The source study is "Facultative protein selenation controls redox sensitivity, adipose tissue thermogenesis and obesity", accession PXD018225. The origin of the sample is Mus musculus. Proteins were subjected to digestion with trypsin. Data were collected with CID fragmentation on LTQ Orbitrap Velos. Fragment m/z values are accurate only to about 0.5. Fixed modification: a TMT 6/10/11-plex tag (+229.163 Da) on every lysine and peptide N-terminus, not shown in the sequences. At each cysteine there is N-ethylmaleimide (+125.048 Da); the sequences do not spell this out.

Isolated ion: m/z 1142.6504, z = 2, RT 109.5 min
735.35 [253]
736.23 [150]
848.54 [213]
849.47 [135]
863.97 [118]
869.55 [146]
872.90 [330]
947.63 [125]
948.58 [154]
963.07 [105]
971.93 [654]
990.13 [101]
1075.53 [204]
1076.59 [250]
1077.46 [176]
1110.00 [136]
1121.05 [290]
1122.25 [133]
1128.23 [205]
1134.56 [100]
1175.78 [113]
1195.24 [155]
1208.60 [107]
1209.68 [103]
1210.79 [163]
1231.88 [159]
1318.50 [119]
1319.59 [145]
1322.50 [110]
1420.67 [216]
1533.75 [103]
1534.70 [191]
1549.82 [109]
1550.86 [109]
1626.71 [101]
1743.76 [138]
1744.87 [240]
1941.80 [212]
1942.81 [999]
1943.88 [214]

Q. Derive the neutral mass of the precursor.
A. First m/z − 1.00728, then × 2: 2283.286 Da.

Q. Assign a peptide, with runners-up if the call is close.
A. IPTPLNTSGVQVICMK
Confidence in the match: 99%

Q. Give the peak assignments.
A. 735.35 = y3 | 736.23 = y3 M+1 | 848.54 = y4 or b6-NH3 | 872.90 = y13²⁺ | 947.63 = y5 | 948.58 = b7-H2O | 971.93 = y15²⁺ | 1075.53 = y6 | 1231.88 = y8 | 1318.50 = y9 | 1319.59 = b11-H2O | 1533.75 = y11 | 1549.82 = b13 | 1550.86 = b13 M+1 | 1743.76 = y13 | 1941.80 = y15

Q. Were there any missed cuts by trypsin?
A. Count: 0.

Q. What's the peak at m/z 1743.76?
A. The ion y13 gives the peak at m/z 1743.76; it corresponds to the last 13 residues (PLNTSGVQVICMK), charge 1+.

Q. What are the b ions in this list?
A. b13.